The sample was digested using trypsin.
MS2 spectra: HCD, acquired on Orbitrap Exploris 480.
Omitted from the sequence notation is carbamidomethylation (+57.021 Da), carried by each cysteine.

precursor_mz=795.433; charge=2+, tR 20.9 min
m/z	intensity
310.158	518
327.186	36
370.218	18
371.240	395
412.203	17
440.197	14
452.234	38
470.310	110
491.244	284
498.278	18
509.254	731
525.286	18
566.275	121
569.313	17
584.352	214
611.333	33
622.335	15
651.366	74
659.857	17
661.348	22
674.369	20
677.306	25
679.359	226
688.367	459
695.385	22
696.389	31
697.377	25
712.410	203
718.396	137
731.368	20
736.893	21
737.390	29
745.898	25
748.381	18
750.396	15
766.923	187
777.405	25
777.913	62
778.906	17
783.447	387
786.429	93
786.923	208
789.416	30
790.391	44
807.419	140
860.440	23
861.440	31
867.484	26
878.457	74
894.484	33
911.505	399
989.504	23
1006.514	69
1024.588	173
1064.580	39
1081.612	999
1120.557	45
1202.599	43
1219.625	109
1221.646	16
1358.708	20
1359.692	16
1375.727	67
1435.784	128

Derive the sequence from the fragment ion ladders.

With a charge of 2+, the precursor at m/z 795.433 amounts to 1588.851 Da as a neutral molecule.

y ions, from the C-terminus, starting at water plus a proton (19.018):
y 371.240: +352.222 = unidentified residues
y 470.310: +99.070 = V
y 584.352: +114.042 = N
y 712.410: +128.058 = Q
y 783.447: +71.037 = A
y 911.505: +128.058 = Q
y 1024.588: +113.083 = L/I
y 1081.612: +57.024 = G
y 1435.784: +354.172 = K(+226.08)
What remains between the final y ion and the whole peptide (MH+)? 154.07 = maybe G + P; order not shown

b series from the N-terminal end, starting value H+ (1.007):
b 509.254: +508.247 = unidentified residues
b 566.275: +57.021 = G
b 679.359: +113.084 = L/I
b 807.419: +128.060 = Q
b 878.457: +71.038 = A
b 1006.514: +128.057 = Q
b 1120.557: +114.043 = N
b 1219.625: +99.068 = V
b 1375.727: +156.102 = R
Going from the last b ion to the whole peptide (MH+ minus water): 196.12 = maybe P + V; order not shown

From these steps alone: [gap 154.07]K(bio)GLQAQNVR[gap 196.12]. L = Leu or Ile.

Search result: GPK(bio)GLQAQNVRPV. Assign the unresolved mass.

154.07 Da is GP, whose residues add up to 154.074.
196.12 Da is PV, whose residues add up to 196.121.
Peptide mass: 1588.851 Da (calculated).

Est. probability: 90%
Ions assigned: 370.218 [int. NVR], 371.240 [y3], 412.203 [int. K(bio)G], 452.234 [int. PK(bio)], 470.310 [y4], 491.244 [b3-H2O], 498.278 [int. QNVR], 509.254 [b3], 525.286 [int. K(bio)GL], 566.275 [b4], 584.352 [y5], 622.335 [int. PK(bio)GL], 651.366 [a5], 661.348 [b5-H2O], 679.359 [b5], 688.367 [b11(2+)], 695.385 [y6-NH3], 712.410 [y6], 718.396 [y11(2+)], 736.893 [b12(2+)], 737.390 [b12(2+) 13C], 750.396 [int. PK(bio)GLQ], 766.923 [y12(2+)], 783.447 [y7], 786.429 [p-H2O(2+)], 786.923 [p-NH3(2+)], 790.391 [b6-NH3], 807.419 [b6], 860.440 [b7-H2O], 878.457 [b7], 894.484 [y8-NH3], 911.505 [y8], 1006.514 [b8], 1024.588 [y9], 1064.580 [y10-NH3], 1081.612 [y10], 1120.557 [b9], 1202.599 [b10-NH3], 1219.625 [b10], 1358.708 [b11-NH3], 1375.727 [b11], 1435.784 [y11]